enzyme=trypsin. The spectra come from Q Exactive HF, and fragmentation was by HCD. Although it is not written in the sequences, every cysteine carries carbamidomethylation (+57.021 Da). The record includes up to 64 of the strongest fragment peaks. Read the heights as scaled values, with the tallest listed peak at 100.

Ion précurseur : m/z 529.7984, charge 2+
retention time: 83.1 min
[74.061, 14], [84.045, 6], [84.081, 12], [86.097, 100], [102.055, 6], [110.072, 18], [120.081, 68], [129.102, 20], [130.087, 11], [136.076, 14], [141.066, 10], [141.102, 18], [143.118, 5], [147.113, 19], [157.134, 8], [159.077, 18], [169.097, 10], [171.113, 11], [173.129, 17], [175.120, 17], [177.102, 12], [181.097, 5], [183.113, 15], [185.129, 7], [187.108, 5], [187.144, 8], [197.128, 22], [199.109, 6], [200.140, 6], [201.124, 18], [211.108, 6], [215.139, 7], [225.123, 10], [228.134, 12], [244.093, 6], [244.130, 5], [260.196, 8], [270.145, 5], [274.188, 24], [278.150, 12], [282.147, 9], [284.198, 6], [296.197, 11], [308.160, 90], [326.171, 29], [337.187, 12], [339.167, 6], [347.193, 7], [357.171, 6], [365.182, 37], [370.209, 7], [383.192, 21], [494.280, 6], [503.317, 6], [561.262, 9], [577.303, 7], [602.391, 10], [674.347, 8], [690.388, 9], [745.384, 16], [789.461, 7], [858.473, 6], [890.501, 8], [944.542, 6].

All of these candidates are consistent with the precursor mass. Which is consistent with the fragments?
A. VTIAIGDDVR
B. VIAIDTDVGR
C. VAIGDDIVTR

The answer is A.

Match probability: 0.99
Peak annotations:
ion	m/z
y1 +R	175.120
y2 +V	274.188
y5 +GDD	561.262
y6 +I	674.347
y7 +A	745.384
y8 +I	858.473
b2 +VT	201.124
b2-H2O	183.113
b3-H2O	296.197
a2	173.129
imm. T	74.061
imm. L/I	86.097